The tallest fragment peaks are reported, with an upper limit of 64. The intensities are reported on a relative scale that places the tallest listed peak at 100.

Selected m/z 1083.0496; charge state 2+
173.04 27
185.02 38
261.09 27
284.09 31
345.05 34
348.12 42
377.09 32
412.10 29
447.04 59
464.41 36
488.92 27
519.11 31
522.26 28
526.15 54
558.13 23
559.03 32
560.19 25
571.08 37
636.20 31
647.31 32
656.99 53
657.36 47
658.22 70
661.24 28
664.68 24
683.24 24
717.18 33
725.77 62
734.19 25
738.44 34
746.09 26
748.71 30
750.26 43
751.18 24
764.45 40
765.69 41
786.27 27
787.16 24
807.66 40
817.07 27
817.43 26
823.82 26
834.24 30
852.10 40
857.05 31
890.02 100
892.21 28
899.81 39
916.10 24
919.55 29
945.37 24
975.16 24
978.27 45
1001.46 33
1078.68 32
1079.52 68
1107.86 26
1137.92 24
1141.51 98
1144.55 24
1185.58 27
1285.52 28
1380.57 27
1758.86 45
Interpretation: AILFDFDGTIANTEPLHYK - 0.90
Theoretical neutral mass: 2164.0841 Da
Precursor error: +0.3 ppm
Bonds covered: 6 of 18
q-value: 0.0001
From protein: HAD-superfamily hydrolase, subfamily IA, variant 3 (Tery_0409, Q119F1)
Position in protein: 4-22
Protein's organism: Trichodesmium erythraeum
Observed mass: 2164.085 Da
Matched peaks:
185.02: b2
447.04: y3
560.19: y4 or b5
656.99: y5
786.27: y6
1001.46: y8
1185.58: y10

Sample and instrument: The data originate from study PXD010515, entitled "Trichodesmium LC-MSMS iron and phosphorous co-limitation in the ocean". The material is from Trichodesmium erythraeum IMS101. Sample details: strain: IMS101. The digest was prepared with trypsin. Instrument | Orbitrap Fusion. The fragment scans are low resolution (about ±0.5 m/z).